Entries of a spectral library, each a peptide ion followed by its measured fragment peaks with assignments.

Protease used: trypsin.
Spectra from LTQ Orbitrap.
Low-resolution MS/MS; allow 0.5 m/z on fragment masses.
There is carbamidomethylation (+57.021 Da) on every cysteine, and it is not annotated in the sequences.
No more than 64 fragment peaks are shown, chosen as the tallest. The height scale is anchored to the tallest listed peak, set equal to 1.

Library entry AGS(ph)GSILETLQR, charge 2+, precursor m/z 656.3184
284.18 0.04
296.16 0.06 (b3)
303.27 0.07 (y2)
342.26 0.11 (b5-H3PO4)
371.36 0.04
409.36 0.04
416.42 0.13 (y3)
417.42 0.04 (y3 M+1)
437.25 0.18 (y7^2+)
440.26 0.06 (b5)
455.31 0.41 (b6-H3PO4)
456.67 0.09
495.41 0.34
517.35 1.00 (y4)
518.41 0.06 (y4 M+1)
525.09 0.05
534.20 0.16
535.23 0.04
543.50 0.41 (y10-H3PO4^2+)
550.37 0.16
568.32 0.43 (b7-H3PO4)
569.40 0.05 (b7-H3PO4 M+1)
589.35 0.11
590.22 0.09
592.20 0.10 (y10^2+)
593.33 0.65
594.44 0.04
598.35 0.55
599.16 0.10
638.58 0.18
644.75 0.07
646.42 0.98 (y5)
647.52 0.95
666.52 0.06
679.30 0.04
684.43 0.04
697.31 0.62 (b8-H3PO4)
698.35 0.04 (b8-H3PO4 M+1)
706.57 0.07
718.20 0.45
719.23 0.12
741.38 0.04 (y6-H2O)
759.42 0.99 (y6)
760.46 0.18 (y6 M+1)
777.32 0.08 (b8-H2O)
780.36 0.04
798.23 0.10
804.34 0.08
872.55 0.36 (y7)
873.47 0.08 (y7 M+1)
878.20 0.06
892.56 0.04
893.43 0.08
911.57 0.07 (b10-H3PO4)
912.82 0.05
959.72 0.08 (y8)
989.59 0.04
991.49 0.04 (b10-H2O)
1016.60 0.14 (y9)
1017.78 0.06 (y9 M+1)
1021.46 0.05
1039.44 0.06 (b11-H3PO4)
1040.60 0.04 (b11-H3PO4 M+1)
1137.47 0.09 (b11)
P(correct): 98%

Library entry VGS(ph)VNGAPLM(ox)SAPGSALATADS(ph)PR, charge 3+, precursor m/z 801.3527
272.25 0.12 (y2)
439.19 0.16 (y3)
456.12 0.12 (y4-H3PO4 or y8^2+)
542.10 0.10 (b12-H3PO4^2+)
549.37 0.09
550.26 0.09
554.30 0.46 (y4)
567.26 0.78 (b7-H3PO4)
568.36 0.14 (b7-H3PO4 M+1)
582.03 0.13 (b12-H2O^2+)
590.63 0.13 (b13-H3PO4^2+ or b12^2+)
602.68 0.16
611.77 0.37 (y12^2+)
625.36 0.28 (y5)
638.55 0.10
644.05 0.09
665.06 0.33 (b7)
666.36 0.16
667.62 0.11
676.25 0.10
681.68 0.11
711.29 0.09 (b15^2+)
726.32 0.52 (y6)
727.29 0.13 (y6 M+1)
729.35 0.16
736.25 0.21
738.09 0.26 (b16-H2O^2+)
779.25 0.18 (y7-H2O)
784.32 0.09
789.71 0.89
820.67 0.13 (y17-H3PO4^2+ or y16^2+)
832.07 0.09
838.94 0.14 (b18^2+)
839.61 0.13
860.57 0.50 (y17-H2O^2+)
869.44 1.00 (y17^2+)
870.09 0.46
880.47 0.22 (b19-H2O^2+)
892.22 0.10
896.31 0.11
905.08 0.17 (y18^2+)
910.56 0.23 (y8)
916.13 0.77 (b20-H2O^2+)
928.08 0.17
933.45 0.13 (y19^2+ or b21-H3PO4^2+)
941.65 0.12 (y20-H3PO4^2+)
959.58 0.11
974.04 0.17
980.04 0.13
981.21 0.08
982.16 0.13
985.05 0.13
995.36 0.10
1008.47 0.16
1012.67 0.23
1018.70 0.25
1022.22 0.12
1082.52 0.12 (b12-H3PO4)
1163.62 0.09
1180.52 0.18 (b12)
1181.44 0.10 (b12 M+1)
1204.41 0.12
1222.57 0.21 (y12)
1299.48 0.09
P(correct): 95%